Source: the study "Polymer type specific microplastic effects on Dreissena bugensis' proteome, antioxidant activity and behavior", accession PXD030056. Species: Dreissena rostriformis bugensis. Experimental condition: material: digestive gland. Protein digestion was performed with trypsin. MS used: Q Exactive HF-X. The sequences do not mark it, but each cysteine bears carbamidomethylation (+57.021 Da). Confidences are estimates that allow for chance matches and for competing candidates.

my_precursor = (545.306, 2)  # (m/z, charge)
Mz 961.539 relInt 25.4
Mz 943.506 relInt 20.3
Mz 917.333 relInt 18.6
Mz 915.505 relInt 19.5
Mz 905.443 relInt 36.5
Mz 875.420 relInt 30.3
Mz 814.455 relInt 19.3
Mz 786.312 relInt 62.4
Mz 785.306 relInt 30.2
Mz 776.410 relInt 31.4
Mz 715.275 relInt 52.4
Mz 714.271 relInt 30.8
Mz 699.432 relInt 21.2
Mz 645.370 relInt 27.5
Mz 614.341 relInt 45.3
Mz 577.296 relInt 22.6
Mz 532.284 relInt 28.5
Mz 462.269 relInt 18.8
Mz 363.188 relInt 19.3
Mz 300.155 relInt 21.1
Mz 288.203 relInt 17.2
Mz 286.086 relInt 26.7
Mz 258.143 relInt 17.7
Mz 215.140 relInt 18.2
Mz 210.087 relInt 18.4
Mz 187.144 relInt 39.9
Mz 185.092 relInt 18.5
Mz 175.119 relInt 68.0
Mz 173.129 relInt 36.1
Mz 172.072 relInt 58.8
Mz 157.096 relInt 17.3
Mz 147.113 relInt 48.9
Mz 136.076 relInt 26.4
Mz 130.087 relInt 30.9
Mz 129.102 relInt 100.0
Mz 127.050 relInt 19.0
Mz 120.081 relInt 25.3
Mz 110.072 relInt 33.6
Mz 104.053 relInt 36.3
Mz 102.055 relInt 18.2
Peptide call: RPVFNISEK
Chance of being right: 98%
Formula: C49H80N14O14
Calculated monoisotopic mass: 1088.5978 Da
Share of listed intensity explained: 29%
From protein: Coiled-coil domain-containing protein 81 (DPMN_044994, A0A9D4D481)
Observed mass: 1088.597 Da
Termini: one end was not made by the enzyme
Peak labels: 147.113 y1, 363.188 y3, 614.341 b5, 814.455 b7, 943.506 b8, 129.102 y1-H2O, 130.087 y1-NH3, 258.143 y2-H2O, 915.505 a8, 102.055 imm. E, 120.081 imm. F